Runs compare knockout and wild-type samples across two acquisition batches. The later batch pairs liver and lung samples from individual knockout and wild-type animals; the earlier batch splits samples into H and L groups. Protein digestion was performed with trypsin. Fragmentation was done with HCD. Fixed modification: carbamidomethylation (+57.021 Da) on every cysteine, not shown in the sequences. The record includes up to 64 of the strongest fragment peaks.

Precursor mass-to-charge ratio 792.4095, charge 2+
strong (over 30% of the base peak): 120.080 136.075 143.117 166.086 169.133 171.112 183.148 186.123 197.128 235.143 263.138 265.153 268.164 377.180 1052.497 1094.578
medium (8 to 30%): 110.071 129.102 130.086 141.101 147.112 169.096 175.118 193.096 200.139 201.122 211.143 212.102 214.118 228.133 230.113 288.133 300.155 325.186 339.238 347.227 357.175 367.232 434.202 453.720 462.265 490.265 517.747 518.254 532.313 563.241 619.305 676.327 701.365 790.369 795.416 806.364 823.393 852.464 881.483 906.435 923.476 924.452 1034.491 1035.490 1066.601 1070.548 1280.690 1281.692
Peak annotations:
166.086,y1
265.153,y2
532.313,y5
263.138,b2
377.180,b3
490.265,b4
619.305,b5
676.327,b6
823.393,b7
1052.497,b9
806.364,b7-NH3
906.435,b8-H2O
1034.491,b9-H2O
235.143,a2
268.164,PVA internal
300.155,LEG internal
325.186,QPV internal
357.175,NLE internal
367.232,PVAV internal
434.202,GFTQ internal
120.080,immonium F
136.075,immonium Y
1035.490,b9-H2O M+1
Candidates, best first:
1. YVNLEGFTQPVAVF, probability 0.99
Mods: none
Intensity explained: 48%
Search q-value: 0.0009
Observed mass: 1582.804 Da
Specificity: one end was not made by the enzyme